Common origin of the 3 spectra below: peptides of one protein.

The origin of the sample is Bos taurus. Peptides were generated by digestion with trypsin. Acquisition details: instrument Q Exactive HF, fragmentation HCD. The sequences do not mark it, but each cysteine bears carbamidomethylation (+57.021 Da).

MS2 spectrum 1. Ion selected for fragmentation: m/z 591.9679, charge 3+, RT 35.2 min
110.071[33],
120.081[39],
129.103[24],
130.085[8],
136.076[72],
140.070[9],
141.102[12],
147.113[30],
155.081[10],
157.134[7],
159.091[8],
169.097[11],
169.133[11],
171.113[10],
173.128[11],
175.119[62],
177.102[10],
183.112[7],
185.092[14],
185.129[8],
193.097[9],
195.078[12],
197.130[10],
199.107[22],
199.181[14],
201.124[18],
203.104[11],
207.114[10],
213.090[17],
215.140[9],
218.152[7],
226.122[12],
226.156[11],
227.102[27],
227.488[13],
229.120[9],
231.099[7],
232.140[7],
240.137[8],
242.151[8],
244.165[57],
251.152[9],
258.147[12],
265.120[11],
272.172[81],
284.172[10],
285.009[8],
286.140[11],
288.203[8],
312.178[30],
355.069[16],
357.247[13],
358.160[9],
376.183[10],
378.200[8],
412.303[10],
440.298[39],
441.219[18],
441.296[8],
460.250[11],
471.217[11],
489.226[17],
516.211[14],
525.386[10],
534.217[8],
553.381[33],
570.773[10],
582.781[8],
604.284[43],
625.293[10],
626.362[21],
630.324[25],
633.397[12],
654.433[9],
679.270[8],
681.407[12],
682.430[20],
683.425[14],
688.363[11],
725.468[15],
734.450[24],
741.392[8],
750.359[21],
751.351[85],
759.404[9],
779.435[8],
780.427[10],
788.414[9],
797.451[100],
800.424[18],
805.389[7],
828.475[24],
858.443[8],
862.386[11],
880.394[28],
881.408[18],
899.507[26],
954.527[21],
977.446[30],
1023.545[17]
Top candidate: RVAILEDPEFYEHR
Assignment confidence: 99%
Explained peaks: 175.119 is y(1), 312.178 is y(2), 441.219 is y(3), 604.284 is y(4), 751.351 is y(5), 376.183 is y(5)^2+, 880.394 is y(6), 977.446 is y(7), 489.226 is y(7)^2+, 440.298 is b(4), 553.381 is b(5), 682.430 is b(6), 797.451 is b(7), 1023.545 is b(9), 862.386 is y(6)-18, 120.081 is b(2)-17^2+, 779.435 is b(7)-18, 780.427 is b(7)-17, 412.303 is a(4), 525.386 is a(5), 654.433 is a(6), 358.160 is internal LED, 110.071 is imm. H, 136.076 is imm. Y

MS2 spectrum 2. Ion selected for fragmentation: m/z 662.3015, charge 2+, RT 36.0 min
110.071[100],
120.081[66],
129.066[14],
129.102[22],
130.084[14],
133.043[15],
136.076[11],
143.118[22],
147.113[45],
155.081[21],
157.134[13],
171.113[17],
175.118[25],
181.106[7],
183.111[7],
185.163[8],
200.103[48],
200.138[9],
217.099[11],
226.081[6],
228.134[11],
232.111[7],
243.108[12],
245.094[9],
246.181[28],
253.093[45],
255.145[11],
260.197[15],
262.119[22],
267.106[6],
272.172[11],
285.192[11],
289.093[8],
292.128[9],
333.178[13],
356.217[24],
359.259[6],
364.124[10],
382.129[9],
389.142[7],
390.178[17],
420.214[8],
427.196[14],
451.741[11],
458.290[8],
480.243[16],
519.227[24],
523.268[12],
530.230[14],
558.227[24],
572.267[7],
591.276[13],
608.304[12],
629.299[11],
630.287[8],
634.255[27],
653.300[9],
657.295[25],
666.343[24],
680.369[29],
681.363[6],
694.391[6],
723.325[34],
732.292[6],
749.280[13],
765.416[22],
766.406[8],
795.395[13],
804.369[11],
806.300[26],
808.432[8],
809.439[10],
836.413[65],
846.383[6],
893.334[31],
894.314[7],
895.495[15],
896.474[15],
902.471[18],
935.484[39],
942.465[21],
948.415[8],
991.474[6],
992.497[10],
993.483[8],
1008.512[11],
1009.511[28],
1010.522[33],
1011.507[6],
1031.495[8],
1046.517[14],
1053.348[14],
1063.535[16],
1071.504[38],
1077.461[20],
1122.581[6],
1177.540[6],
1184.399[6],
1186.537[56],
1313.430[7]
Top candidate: HDEFDFISGTR
Assignment confidence: 99%
Explained peaks: 175.118 is y(1), 420.214 is y(4), 680.369 is y(6), 795.395 is y(7), 942.465 is y(8), 1071.504 is y(9), 1186.537 is y(10), 253.093 is b(2), 382.129 is b(3), 364.124 is b(3)-18, 653.300 is p-18^2+, 110.071 is imm. H, 120.081 is imm. F
Likely interfering peptide: FNQVLDQFGEK/2 at m/z 662.83, with 147.113 is y(1), 262.119 is b(2), 390.178 is b(3), 480.243 is y(4), 608.304 is y(5), 723.325 is y(6), 836.413 is y(7), 935.484 is y(8), 1063.535 is y(9)

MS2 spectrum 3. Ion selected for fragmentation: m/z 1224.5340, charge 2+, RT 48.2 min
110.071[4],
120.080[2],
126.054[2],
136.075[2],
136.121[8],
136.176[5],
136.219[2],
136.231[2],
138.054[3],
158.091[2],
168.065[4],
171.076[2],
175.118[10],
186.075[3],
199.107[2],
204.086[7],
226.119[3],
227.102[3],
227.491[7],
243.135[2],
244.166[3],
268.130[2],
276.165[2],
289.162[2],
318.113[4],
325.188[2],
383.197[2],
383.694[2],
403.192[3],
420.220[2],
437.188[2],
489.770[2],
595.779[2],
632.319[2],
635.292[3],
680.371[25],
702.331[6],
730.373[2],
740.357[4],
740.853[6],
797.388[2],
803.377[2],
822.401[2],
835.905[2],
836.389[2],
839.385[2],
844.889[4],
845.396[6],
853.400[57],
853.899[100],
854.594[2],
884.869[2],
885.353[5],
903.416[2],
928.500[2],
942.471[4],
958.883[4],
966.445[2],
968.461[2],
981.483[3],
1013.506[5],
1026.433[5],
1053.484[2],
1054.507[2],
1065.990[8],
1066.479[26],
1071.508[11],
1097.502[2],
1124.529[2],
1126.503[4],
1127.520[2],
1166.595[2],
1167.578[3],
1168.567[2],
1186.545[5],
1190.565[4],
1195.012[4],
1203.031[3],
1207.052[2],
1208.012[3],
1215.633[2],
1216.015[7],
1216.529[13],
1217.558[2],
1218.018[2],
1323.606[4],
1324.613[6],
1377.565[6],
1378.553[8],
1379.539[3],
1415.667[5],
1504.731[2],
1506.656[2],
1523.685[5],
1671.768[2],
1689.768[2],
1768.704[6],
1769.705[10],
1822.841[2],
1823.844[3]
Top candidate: AMDFYDPERHDEFDFISGTR
Assignment confidence: 99%
Explained peaks: 175.118 is y(1), 276.165 is y(2), 420.220 is y(4), 680.371 is y(6), 942.471 is y(8), 1071.508 is y(9), 1186.545 is y(10), 1323.606 is y(11), 740.357 is y(12)^2+, 853.400 is y(14)^2+, 1065.990 is y(17)^2+, 318.113 is b(3), 1377.565 is b(11), 1768.704 is b(14), 158.091 is y(1)-17, 403.192 is y(4)-17, 1053.484 is y(9)-18, 844.889 is y(14)-17^2+, 1216.015 is p-17^2+, 635.292 is internal PERHD, 110.071 is imm. H, 120.080 is imm. F, 136.075 is imm. Y, 740.853 is y(12)^2+ iso1, 845.396 is y(14)-17^2+ iso1, 853.899 is y(14)^2+ iso1, 1324.613 is y(11) iso1, 1769.705 is b(14) iso1

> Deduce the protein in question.
3'-phosphoadenosine 5'-phosphosulfate synthase 2 (PAPSS2, A0AAA9SQ55).

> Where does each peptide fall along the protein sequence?
RVAILEDPEFYEHR (330-343), AMDFYDPERHDEFDFISGTR (567-586), HDEFDFISGTR (576-586).

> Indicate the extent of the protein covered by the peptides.
34 of its 621 residues (5%).